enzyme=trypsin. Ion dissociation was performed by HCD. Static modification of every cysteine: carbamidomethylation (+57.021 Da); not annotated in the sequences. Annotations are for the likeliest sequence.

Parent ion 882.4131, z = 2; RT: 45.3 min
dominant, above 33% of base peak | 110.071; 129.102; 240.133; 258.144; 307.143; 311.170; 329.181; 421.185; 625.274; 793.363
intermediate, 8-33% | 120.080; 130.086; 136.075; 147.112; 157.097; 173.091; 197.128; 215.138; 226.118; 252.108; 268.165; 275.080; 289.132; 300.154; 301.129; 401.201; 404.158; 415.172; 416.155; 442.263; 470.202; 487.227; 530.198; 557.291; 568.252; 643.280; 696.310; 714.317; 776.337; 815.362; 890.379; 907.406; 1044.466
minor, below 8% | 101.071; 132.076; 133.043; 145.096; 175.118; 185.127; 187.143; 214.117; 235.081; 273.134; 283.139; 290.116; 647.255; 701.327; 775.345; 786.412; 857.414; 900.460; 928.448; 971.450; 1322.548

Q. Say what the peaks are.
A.
imm(H) 110.071
imm(F) 120.080
a1 129.102
y1-NH3 130.086
imm(C(cam)) 133.043
imm(Y) 136.075
internal TA-CO 145.096
y1 147.112
b1 157.097
internal TA 173.091
internal AL 185.127
internal PAG 226.118
b2-H2O 240.133
internal HN 252.108
b2 258.144
internal YH-CO 273.134
internal NC 275.080
internal NPA 283.139
y2-H2O 289.132
y2-NH3 290.116
internal ALD 300.154
internal YH 301.129
y2 307.143
b3-H2O 311.170
b3 329.181
internal TALD 401.201
y3-NH3 404.158
internal YHN 415.172
internal DYH 416.155
y3 421.185
b4 442.263
internal PAGFN 487.227
internal DYHN 530.198
b5 557.291
y4 568.252
y5 625.274
internal PAGFNC 647.255
y6 696.310
y7-NH3 776.337
y7 793.363
b7 857.414
y8-NH3 890.379
y8 907.406
b8 971.450
y9 1044.466
y11 1322.548

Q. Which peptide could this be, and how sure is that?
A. {"(carb)-LTALDYHNPAGFNCK": "99%"}

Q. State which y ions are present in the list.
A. y1, y2, y3, y4, y5, y6, y7, y8, y9 and y11.

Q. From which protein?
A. RNA transcription, translation and transport factor protein (RTRAF, Q9Y224), residues 6 to 20.